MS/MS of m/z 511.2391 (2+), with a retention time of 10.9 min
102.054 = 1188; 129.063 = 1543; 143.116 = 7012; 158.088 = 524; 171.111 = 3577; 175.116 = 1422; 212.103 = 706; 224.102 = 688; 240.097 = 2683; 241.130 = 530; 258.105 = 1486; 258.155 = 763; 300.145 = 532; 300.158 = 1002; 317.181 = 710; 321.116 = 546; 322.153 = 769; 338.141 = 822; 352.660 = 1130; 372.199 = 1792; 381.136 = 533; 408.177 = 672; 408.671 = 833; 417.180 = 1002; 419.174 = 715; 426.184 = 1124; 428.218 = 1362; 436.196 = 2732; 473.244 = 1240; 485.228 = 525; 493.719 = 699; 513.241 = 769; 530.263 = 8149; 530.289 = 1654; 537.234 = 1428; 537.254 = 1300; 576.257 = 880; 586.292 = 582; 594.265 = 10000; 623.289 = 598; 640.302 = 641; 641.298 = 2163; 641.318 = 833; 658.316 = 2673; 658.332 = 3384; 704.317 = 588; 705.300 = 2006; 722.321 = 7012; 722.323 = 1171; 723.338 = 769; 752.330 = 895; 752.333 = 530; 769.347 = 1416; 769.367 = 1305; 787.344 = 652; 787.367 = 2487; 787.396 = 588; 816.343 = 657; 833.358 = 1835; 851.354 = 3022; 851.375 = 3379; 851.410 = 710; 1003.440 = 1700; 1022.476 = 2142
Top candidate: GLEQGTNM(+15.99)R
Confidence: 0.99
Chemical formula: C39H68N14O16S | Matched intensity: 63% | Cleavages seen: 7 of 8 | Order taken from the database: G1-L2
What each peak is:
| m/z | ion |
|---|---|
| 175.116 | y(1) |
| 322.153 | y(2) |
| 436.196 | y(3) |
| 537.254 | y(4) |
| 594.265 | y(5) |
| 722.323 | y(6) |
| 851.375 | y(7) |
| 426.184 | y(7)(2+) |
| 171.111 | b(2) |
| 300.158 | b(3) |
| 428.218 | b(4) |
| 485.228 | b(5) |
| 586.292 | b(6) |
| 158.088 | y(1)-NH3 |
| 258.155 | y(2)-CH4SO |
| 372.199 | y(3)-CH4SO |
| 419.174 | y(3)-NH3 |
| 473.244 | y(4)-CH4SO |
| 530.263 | y(5)-CH4SO |
| 576.257 | y(5)-H2O |
| 658.332 | y(6)-CH4SO |
| 704.317 | y(6)-H2O |
| 705.300 | y(6)-NH3 |
| 352.660 | y(6)-H2O(2+) |
| 787.367 | y(7)-CH4SO |
| 833.358 | y(7)-H2O |
| 417.180 | y(7)-H2O(2+) |
| 143.116 | a(2) |
| 240.097 | internal EQ-H2O |
| 258.105 | internal EQ |
| 102.054 | imm(E) |
| 723.338 | y(6) 13C |

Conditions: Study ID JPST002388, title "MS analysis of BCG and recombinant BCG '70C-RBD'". The study checks expression of a recombinant fusion protein (MPB70 C-terminal region with the SARS-CoV-2 spike receptor-binding domain) in Mycobacterium bovis BCG. Culture filtrate and cell lysate of parental BCG and recombinant BCG 70C-RBD were separated by SDS-PAGE, and bands near 40 and 60 kDa were analysed by LC-MS/MS. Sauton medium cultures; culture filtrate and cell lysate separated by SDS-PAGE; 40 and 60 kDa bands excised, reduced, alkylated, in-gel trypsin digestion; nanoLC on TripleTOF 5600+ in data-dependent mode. Digestion enzyme: trypsin. Instrument = TripleTOF 5600.